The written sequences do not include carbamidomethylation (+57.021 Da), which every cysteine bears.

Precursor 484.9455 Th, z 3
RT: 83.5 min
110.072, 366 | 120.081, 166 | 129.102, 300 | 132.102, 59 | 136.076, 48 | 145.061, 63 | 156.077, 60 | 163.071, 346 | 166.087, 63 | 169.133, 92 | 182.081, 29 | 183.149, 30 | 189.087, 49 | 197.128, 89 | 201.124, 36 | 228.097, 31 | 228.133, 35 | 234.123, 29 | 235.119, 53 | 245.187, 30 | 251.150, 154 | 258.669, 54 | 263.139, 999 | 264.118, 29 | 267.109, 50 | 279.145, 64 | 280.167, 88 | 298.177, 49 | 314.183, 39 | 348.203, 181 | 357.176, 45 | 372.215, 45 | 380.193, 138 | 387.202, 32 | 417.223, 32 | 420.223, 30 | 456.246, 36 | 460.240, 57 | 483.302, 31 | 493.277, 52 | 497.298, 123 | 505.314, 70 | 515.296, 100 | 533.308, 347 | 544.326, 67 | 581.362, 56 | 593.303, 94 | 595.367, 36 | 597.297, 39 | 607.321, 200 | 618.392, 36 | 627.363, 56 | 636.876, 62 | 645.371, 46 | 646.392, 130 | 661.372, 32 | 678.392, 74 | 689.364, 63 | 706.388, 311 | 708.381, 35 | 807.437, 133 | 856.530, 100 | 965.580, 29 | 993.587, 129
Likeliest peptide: KFGSLLPIHPVTSG [near certain]
PTMs: none
Intensity explained: 42%
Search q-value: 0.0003
Species: Homo sapiens
Precursor neutral mass: 1451.815 Da
Peaks accounted for: 110.072 = immonium H, 533.308 = b5, 163.071 = y2, 348.203 = internal PIH, 120.081 = immonium F, 807.437 = y8, 646.392 = b6, 993.587 = b9, 497.298 = b9²⁺, 856.530 = b8, 515.296 = b5-H2O, 280.167 = internal PVT-H2O, 505.314 = a5, 544.326 = internal PIHPV, 145.061 = y2-H2O, 636.876 = b12-H2O²⁺, 460.240 = y5, 298.177 = internal PVT, 645.371 = internal PIHPVT, 597.297 = y6, 420.223 = b4, 264.118 = y3

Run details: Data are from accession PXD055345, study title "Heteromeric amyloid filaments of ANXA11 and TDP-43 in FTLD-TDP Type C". The sample was taken from Homo sapiens. Sample details: material: prefrontal cortex, sarkosyl-insoluble filament extract; clinical group: FTLD-TDP type C; extract: sarkosyl-insoluble, chymotrypsin digest; fraction: 3. Proteolysis: chymotrypsin. These are HCD spectra acquired on Q Exactive Plus.